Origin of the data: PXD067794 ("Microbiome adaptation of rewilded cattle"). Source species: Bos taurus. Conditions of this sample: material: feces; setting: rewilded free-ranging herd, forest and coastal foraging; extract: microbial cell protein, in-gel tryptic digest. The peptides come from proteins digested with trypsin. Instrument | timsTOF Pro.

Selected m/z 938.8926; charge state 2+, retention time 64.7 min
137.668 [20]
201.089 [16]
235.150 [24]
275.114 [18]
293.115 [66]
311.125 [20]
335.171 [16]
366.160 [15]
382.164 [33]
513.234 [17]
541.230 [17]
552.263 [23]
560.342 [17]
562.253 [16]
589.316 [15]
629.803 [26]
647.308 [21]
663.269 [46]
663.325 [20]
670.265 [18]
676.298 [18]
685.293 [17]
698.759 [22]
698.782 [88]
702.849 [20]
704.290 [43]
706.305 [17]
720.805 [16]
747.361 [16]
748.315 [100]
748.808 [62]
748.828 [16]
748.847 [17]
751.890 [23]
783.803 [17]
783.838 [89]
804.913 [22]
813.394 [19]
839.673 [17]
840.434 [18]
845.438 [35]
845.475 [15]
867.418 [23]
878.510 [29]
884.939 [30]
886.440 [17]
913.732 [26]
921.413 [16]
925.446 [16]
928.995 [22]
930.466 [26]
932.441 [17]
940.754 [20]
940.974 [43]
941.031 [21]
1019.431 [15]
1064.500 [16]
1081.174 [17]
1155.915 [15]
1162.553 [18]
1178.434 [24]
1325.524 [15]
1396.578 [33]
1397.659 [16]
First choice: VYDYYETDEFAVAEY (firm)
Calculated mass: 1875.7727 Da
Explained intensity: 19%
Bonds covered: 7 of 14
Taxon: Bos taurus
Measured neutral mass: 1875.771 Da
Stretches of unproven order: V1-Y4, E6-E9, E14-Y15
What each peak is:
y2-H2O: 293.115
y2: 311.125
y3: 382.164
a4: 513.234
b4: 541.230
y5: 552.263
a5: 676.298
b5: 704.290
b9: 1178.434
b10: 1325.524
b11: 1396.578